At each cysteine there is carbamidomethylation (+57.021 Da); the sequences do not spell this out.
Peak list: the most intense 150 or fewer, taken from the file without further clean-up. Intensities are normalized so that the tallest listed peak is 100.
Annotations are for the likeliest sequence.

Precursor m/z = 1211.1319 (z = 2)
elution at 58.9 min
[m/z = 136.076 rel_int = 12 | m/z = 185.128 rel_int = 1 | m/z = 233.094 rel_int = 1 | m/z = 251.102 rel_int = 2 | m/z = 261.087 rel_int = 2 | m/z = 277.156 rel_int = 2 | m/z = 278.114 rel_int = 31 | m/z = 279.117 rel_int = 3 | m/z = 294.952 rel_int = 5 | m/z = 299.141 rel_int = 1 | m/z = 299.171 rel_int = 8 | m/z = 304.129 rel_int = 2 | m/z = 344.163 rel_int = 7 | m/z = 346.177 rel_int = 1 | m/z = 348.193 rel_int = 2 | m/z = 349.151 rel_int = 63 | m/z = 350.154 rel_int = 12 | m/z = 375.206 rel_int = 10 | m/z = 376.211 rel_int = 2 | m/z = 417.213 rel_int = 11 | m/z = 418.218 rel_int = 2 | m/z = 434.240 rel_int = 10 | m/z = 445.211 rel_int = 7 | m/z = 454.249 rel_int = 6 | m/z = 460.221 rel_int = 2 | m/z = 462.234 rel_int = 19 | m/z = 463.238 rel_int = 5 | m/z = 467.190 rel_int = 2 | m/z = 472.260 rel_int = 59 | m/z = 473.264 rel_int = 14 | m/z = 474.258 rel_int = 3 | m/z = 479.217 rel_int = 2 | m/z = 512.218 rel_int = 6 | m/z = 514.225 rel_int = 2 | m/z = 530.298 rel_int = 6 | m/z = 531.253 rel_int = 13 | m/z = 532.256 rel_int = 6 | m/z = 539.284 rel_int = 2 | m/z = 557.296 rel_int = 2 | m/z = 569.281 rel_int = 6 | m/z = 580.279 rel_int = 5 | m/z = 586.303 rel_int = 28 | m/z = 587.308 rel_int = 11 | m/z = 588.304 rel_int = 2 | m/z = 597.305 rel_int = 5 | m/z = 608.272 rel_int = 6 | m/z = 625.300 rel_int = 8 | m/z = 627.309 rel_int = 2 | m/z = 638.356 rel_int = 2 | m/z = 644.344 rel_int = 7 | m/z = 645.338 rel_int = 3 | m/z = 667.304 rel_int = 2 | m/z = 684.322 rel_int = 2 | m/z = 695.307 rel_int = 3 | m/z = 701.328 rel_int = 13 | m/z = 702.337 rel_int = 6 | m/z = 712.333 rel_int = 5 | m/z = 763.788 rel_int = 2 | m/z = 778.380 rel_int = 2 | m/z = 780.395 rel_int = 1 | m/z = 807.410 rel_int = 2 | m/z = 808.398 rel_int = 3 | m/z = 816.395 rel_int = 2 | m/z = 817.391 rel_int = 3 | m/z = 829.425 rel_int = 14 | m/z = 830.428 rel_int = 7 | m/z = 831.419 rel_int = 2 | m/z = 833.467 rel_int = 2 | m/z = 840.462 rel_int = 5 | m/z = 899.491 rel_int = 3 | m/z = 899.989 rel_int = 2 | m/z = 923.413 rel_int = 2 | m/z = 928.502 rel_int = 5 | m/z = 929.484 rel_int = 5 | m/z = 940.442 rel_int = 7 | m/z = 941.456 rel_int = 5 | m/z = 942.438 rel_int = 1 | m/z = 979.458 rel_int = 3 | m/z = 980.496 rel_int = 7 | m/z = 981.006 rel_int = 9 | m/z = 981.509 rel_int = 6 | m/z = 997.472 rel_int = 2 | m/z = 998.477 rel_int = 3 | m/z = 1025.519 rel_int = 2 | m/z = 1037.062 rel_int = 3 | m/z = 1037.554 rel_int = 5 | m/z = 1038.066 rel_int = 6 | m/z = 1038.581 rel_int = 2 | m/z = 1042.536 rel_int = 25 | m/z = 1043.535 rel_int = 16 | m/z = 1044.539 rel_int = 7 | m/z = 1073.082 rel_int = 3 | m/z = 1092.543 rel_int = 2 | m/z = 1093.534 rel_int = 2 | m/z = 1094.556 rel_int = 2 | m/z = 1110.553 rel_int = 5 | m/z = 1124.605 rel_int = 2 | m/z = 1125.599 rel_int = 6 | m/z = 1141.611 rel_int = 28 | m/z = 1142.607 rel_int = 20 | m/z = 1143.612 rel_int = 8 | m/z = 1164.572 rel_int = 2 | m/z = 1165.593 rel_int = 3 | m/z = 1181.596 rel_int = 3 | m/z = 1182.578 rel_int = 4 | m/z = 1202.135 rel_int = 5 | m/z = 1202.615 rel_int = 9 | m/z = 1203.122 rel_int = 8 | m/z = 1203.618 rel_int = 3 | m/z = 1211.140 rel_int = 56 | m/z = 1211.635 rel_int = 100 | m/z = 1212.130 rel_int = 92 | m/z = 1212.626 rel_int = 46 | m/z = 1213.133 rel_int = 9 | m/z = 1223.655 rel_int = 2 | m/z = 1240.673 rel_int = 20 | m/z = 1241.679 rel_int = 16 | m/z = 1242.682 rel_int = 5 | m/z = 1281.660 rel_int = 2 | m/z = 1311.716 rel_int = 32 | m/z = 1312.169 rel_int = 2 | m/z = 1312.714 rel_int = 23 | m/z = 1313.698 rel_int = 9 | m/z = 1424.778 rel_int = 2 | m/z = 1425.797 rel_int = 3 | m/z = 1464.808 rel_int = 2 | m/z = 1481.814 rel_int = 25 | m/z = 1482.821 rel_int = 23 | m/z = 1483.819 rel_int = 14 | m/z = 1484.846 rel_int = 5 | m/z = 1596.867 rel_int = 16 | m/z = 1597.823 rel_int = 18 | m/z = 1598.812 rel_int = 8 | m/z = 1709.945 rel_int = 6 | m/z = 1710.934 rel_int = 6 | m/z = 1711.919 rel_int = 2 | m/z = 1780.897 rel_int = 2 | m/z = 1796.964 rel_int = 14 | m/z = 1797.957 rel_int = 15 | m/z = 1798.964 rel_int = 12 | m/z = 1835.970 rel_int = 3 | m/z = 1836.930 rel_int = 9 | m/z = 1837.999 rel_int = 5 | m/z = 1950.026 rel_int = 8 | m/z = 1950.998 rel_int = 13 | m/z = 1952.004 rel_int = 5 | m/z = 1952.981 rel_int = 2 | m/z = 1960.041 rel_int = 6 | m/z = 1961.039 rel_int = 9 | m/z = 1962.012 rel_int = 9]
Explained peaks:
375.206,y3 +PMK
472.260,y4 +P
586.303,y5 +N
701.328,y6 +D
829.425,y7 +K
928.502,y8 +V
1042.536,y9 +N
1141.611,y10 +V
1240.673,y11 +V
1311.716,y12 +A
1424.778,y13 +L
1481.814,y14 +G
1596.867,y15 +D
1709.945,y16 +L
1796.964,y17 +S
1960.041,y18 +Y
1037.062,y19++ +L
278.114,b2 +YN
349.151,b3 +A
462.234,b4 +L
625.300,b5 +Y
712.333,b6 +S
940.442,b8 +LD
997.472,b9 +G
1110.553,b10 +L
1181.596,b11 +A
1835.970,b17
1950.026,b18 +N
454.249,y4-H2O
569.281,y5-NH3
1025.519,y9-NH3
1223.655,y11-NH3
1464.808,y14-NH3
261.087,b2-NH3
445.211,b4-NH3
608.272,b5-NH3
695.307,b6-NH3
807.410,b7-H2O
808.398,b7-NH3
923.413,b8-NH3
979.458,b9-H2O
1092.543,b10-H2O
1093.534,b10-NH3
1164.572,b11-NH3
434.240,a4
597.305,a5
1202.135,p-H2O++
1202.615,p-NH3++
185.128,internal AL
233.094,internal YS-H2O
251.102,internal YS
277.156,internal LY
299.171,internal NAL
348.193,internal ALY
479.217,internal YSLD
136.076,imm. Y
279.117,b2 isotope
350.154,b3 isotope
376.211,y3 isotope
463.238,b4 isotope
473.264,y4 isotope
587.308,y5 isotope
702.337,y6 isotope
830.428,y7 isotope
998.477,b9 isotope
1043.535,y9 isotope
1044.539,y9 2nd isotope
1142.607,y10 isotope
1143.612,y10 2nd isotope
1203.122,p-NH3++ isotope
1203.618,p-NH3++ 2nd isotope
1241.679,y11 isotope
1242.682,y11 2nd isotope
1312.714,y12 isotope
1482.821,y14 isotope
1483.819,y14 2nd isotope
1710.934,y16 isotope
1797.957,y17 isotope
1798.964,y17 2nd isotope
1961.039,y18 isotope
Likeliest peptide: YNALYSLDGLAVVNVKDNPPMK
Assignment confidence: 99%
Modifications: none; Taxon: Homo sapiens; Stretches of unproven order: Y1-N2, P20-K22

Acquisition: The origin of the sample is Homo sapiens. Proteins were subjected to digestion with trypsin. Fragmentation = HCD.